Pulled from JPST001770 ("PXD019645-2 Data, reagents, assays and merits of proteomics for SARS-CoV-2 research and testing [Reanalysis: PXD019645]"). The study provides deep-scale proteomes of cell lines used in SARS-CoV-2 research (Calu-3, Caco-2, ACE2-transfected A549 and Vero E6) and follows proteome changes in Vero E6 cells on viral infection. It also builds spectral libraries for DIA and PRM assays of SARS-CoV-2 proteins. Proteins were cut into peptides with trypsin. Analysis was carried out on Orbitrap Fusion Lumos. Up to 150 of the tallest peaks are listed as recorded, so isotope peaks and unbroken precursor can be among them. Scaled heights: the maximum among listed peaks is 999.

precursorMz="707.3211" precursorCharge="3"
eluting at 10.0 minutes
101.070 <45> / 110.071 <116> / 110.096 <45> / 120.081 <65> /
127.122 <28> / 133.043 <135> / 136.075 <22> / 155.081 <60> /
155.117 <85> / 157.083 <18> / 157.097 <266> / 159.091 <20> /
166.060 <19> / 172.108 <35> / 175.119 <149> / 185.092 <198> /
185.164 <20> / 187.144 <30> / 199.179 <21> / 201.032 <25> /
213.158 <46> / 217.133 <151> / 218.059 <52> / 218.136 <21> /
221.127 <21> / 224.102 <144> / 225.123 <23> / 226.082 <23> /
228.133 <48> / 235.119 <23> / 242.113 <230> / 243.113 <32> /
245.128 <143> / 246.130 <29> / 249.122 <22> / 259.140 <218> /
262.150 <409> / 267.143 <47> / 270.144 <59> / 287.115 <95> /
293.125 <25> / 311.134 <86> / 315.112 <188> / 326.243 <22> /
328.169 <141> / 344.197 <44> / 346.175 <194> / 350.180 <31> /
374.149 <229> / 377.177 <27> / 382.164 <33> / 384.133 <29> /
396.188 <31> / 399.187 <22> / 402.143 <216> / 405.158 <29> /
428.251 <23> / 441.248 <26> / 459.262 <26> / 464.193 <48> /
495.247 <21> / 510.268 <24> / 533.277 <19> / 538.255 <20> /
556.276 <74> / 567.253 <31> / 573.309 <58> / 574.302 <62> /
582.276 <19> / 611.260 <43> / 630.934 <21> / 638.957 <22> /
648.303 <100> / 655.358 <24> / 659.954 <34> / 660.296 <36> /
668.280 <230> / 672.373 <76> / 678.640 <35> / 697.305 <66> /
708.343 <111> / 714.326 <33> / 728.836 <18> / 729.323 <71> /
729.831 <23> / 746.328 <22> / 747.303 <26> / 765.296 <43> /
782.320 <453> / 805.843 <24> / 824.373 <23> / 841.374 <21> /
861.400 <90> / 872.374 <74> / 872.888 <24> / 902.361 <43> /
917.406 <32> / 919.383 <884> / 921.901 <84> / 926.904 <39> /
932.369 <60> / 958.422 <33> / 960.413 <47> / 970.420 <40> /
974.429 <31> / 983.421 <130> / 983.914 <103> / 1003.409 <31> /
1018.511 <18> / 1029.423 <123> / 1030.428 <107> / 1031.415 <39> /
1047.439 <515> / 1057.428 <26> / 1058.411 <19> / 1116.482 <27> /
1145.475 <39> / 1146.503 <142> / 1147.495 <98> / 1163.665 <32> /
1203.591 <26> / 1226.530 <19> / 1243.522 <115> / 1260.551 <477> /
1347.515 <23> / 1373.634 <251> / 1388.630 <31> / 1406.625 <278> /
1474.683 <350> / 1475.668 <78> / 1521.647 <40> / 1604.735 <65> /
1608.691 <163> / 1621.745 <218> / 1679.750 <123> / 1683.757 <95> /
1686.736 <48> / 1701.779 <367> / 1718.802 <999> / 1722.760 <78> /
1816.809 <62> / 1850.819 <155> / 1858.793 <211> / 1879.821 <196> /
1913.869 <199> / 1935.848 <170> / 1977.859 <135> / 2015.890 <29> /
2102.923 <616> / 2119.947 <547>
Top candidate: SPGC(cam)PFTLNVQHNGFC(cam)ER (almost certain, 99%)
Molecular formula: C90H134N28O28S2
Error: +2.4 ppm
Share of listed intensity explained: 58%
Observed mass: 2118.941 Da
Order taken from the database: S1-P2, C16-E17
Labelled peaks:
y1+ 175.119
y3+ 464.193
y4+ 611.260
y5+ 668.280
y6+ 782.320
y7+ 919.383
y8+ 1047.439
y9+ 1146.503
y10+ 1260.551
y11+ 1373.634
y12+ 1474.683
y13+ 1621.745
y14+ 1718.802
y16+ 1935.848
b2+ 185.092
b3+ 242.113
b4+ 402.143
b9+ 974.429
y6-NH3+ 765.296
y7-NH3+ 902.361
y8-H2O+ 1029.423
y10-NH3+ 1243.522
y12-H2O++ 728.836
y13-NH3+ 1604.735
y14-NH3+ 1701.779
y17-NH3+ 2015.890
b3-H2O+ 224.102
b4-H2O+ 384.133
a2+ 157.097
a4+ 374.149
parent+ 2119.947
int PG 155.081
int PF-CO 217.133
int GC(cam) 218.059
int FT-CO 221.127
int LN 228.133
int PF 245.128
int FT 249.122
int PGC(cam) 315.112
int PFT 346.175
int C(cam)PF 405.158
int TLNV 428.251
int PFTL 459.262
int PFTLNV 672.373
Q immonium 101.070
H immonium 110.071
F immonium 120.081
C(cam) immonium 133.043
int PF-CO isotope 218.136
int PF isotope 246.130
y8-H2O+ isotope 1030.428